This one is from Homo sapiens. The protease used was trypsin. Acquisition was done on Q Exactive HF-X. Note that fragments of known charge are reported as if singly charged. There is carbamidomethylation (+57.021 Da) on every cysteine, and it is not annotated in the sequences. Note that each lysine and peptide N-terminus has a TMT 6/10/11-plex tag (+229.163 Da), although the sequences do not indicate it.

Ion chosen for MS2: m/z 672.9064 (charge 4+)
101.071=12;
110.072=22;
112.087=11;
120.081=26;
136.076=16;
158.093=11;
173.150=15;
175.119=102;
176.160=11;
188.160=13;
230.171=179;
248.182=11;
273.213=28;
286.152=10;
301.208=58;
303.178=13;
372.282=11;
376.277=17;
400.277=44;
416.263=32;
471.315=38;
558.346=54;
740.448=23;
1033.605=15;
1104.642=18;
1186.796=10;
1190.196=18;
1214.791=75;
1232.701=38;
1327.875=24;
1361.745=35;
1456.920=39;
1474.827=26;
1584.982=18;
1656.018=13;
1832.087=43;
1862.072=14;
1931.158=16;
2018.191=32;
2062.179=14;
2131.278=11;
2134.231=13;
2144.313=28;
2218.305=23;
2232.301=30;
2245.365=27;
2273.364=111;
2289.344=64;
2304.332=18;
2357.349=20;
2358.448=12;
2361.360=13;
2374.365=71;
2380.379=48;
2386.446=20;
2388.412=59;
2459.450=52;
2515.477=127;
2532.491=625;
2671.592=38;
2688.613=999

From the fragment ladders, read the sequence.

Precursor m/z 672.9064 at 4+ works out to 2687.596 Da neutral mass.

y ions, from the C-terminus, starting at water plus a proton (19.018):
y1 175.119: +156.101 = R
y2 303.178: +128.059 = Q
y3 416.263: +113.085 = L/I
y 1033.605: +617.342 = residues not identified by this step
y 1104.642: +71.037 = A
y 1232.701: +128.059 = Q
y 1361.745: +129.044 = E
y 1474.827: +113.082 = L/I
y 1832.087: +357.260 = K(+229.16)
y 1931.158: +99.071 = V
y 2018.191: +87.033 = S
y 2131.278: +113.087 = L/I
y 2218.305: +87.027 = S
y 2289.344: +71.039 = A
y 2388.412: +99.068 = V
Whole peptide (MH+) minus the last y ion: 300.19 = A with the terminal +229.16

b series, read from the N-terminus, starting from a proton (1.007):
b1 301.208: +300.201 = A with the terminal +229.16
b2 400.277: +99.069 = V
b3 471.315: +71.038 = A
b4 558.346: +87.031 = S
b 1214.791: +656.445 = residues not identified by this step
b 1327.875: +113.084 = L/I
b 1456.920: +129.045 = E
b 1584.982: +128.062 = Q
b 1656.018: +71.036 = A
b 2144.313: +488.295 = maybe K(+229.16) + M; order not shown
b 2273.364: +129.051 = E
b 2386.446: +113.082 = L/I
The whole peptide (MH+ - H2O) lies 284.15 above the last b ion, matching maybe F + H, or Q + R; order not shown

What the steps support is AVASLSVKLEQA[488.295 Da]ELQR; they leave the rest open. L stands for leucine or isoleucine, which have the same mass.

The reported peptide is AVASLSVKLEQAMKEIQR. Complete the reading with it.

Gap 488.295 -> MK[TMT6plex] (488.298)
Whole peptide: calculated 2687.598 Da, measured 2687.596.

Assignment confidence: 99%
Peak annotations:
175.119 y(1)
303.178 y(2)
416.263 y(3)
1033.605 y(6)
1104.642 y(7)
1232.701 y(8)
1361.745 y(9)
1474.827 y(10)
1832.087 y(11)
1931.158 y(12)
2018.191 y(13)
2131.278 y(14)
2218.305 y(15)
2289.344 y(16)
2388.412 y(17)
301.208 b(1)
400.277 b(2)
471.315 b(3)
558.346 b(4)
1214.791 b(8)
1327.875 b(9)
1456.920 b(10)
1584.982 b(11)
1656.018 b(12)
2144.313 b(14)
2273.364 b(15)
2386.446 b(16)
158.093 y(1)-NH3
286.152 y(2)-NH3
740.448 b(6)-H2O
273.213 a(1)
372.282 a(2)
1186.796 a(8)
2245.365 a(15)
2358.448 a(16)
2688.613 p
101.071 imm Q
112.087 imm R-NH3
230.171 cleaved tag